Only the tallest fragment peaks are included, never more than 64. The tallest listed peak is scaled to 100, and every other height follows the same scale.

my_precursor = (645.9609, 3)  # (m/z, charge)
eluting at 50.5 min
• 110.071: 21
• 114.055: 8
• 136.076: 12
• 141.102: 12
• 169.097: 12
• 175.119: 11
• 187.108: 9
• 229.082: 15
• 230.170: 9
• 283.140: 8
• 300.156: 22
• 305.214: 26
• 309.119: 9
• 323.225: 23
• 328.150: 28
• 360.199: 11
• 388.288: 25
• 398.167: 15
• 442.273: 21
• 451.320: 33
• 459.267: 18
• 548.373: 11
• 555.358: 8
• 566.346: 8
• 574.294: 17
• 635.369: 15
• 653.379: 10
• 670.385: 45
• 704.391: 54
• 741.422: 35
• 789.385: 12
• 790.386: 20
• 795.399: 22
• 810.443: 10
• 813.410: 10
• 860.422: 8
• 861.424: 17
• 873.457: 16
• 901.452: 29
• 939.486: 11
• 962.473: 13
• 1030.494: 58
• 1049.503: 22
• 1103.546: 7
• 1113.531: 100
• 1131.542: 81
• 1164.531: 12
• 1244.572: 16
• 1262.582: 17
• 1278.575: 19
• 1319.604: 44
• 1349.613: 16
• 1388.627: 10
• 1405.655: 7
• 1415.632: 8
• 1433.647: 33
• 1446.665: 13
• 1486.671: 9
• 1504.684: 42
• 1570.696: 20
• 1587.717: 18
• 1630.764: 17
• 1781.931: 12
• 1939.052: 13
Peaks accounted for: y1 +R = 175.119 | y3 +AN = 360.199 | y4 +V = 459.267 | y5 +D = 574.294 | y7 +SQ = 789.385 | y8 +A = 860.422 | b1 +(ac)-A = 114.055 | b2 +D = 229.082 | b3 +V = 328.150 | y10-18 = 1030.494 | a3 = 300.156 | imm(Y) = 136.076
Suggested sequence: (ac)-ADVYPANDSTASQDVANR [99%]
PTMs: acetylation on the N-terminus | Formula: C79H122N24O33 | Calculated mass: 1934.8606 Da | Precursor mass error: +0.1 ppm | Explained intensity: 17% | From protein: Protein kinase C alpha type (Prkca, P05696) | Protein positions: 2-19 | Protein's organism: Rattus norvegicus | Observed mass: 1934.861 Da | Residues whose order the peaks leave open: Y4-T10, S12-Q13, A16-N17

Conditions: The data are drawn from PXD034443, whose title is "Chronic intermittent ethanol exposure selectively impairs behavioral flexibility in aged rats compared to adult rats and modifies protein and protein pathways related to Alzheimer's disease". The sample was sourced from Rattus norvegicus. Experimental condition: material: hippocampus; time: young adult (8 weeks old at start); tmt mix: ethanol gavage and water gavage rats; fraction: 19. Enzyme used for proteolysis: trypsin. Instrument used: Q Exactive HF.